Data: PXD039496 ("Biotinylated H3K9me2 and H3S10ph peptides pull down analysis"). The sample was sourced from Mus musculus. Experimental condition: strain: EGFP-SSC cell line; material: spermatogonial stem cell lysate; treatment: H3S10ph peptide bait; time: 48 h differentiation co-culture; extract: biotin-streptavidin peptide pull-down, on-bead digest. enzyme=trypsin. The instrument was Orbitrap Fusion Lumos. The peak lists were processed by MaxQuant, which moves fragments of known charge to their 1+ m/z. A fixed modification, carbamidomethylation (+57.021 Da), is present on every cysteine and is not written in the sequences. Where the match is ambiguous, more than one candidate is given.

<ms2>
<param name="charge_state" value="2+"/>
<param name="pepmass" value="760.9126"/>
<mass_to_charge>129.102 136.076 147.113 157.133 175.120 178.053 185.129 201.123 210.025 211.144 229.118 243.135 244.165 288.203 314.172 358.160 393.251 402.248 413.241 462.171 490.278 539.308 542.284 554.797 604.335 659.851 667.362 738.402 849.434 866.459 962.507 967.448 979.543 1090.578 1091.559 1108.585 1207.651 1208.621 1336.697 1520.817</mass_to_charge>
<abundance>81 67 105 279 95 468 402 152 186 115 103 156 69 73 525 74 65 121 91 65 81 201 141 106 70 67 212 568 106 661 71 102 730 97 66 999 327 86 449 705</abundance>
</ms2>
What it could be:
- ALEVELQAQHNLR [0.99]
Calculated monoisotopic mass: 1519.8107 Da
Matched intensity: 85%
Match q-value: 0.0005
Precursor neutral mass: 1519.811 Da
Cleavage: one end was not made by the enzyme
Order not fixed by the main ion series: A1-L2
Fragment matches:
y(1) 175.12
y(2) 288.20
y(3) 402.25
y(4) 539.31
y(5) 667.36
y(6) 738.40
y(7) 866.46
y(8) 979.54
y(8)^2 490.28
y(9) 1108.59
y(9)^2 554.80
y(10) 1207.65
y(10)^2 604.34
y(11) 1336.70
b(2) 185.13
b(3) 314.17
b(4) 413.24
b(5) 542.28
y(7)-17 849.43
y(8)-17 962.51
y(9)-18 1090.58
y(9)-17 1091.56
y(11)-18^2 659.85
a(2) 157.13
precursor 1520.82
internal-EV-28 201.12
internal-EV 229.12
internal-LE 243.14
internal-EVE 358.16